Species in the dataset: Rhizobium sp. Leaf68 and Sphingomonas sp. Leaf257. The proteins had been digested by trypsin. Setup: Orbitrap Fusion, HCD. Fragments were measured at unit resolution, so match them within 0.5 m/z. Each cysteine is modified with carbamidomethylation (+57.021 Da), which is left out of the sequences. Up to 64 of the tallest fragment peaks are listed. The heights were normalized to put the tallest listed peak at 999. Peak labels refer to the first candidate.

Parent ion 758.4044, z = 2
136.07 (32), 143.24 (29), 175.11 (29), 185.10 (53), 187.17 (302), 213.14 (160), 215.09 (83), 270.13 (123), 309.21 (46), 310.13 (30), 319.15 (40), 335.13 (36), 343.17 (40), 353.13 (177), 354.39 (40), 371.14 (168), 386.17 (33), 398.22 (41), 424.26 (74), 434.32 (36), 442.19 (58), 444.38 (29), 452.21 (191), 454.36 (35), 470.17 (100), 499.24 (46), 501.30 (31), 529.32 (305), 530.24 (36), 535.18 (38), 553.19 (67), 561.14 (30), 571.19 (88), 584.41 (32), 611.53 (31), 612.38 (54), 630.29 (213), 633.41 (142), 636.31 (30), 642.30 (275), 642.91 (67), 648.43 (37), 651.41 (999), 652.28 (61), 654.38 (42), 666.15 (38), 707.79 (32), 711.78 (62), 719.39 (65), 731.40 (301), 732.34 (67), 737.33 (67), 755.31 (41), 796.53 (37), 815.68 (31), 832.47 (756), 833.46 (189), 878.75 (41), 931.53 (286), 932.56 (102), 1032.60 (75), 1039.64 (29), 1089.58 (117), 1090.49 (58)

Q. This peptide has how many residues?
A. It contains 15 residues.

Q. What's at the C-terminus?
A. Arginine (R)

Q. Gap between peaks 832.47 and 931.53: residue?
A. The gap equals 99.06 and corresponds to valine (V), which has a residue mass of 99.07.

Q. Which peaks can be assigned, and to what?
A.
175.11	y1
319.15	y3
529.32	y5
630.29	y6
731.40	y7
832.47	y8
931.53	y9
1032.60	y10
1089.58	y11
651.41	y13^2
215.09	b2
612.38	y6-H2O
642.30	y13-H2O^2
187.17	a2
530.24	y5 isotope
732.34	y7 isotope
833.46	y8 isotope
932.56	y9 isotope
1090.49	y11 isotope

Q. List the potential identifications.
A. TLPDGTVTTTPLGSR
P(correct): 0.99

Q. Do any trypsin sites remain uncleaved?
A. None present.

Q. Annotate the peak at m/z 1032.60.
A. m/z 1032.60 corresponds to y10, i.e. the last 10 residues (TVTTTPLGSR), charge 1+.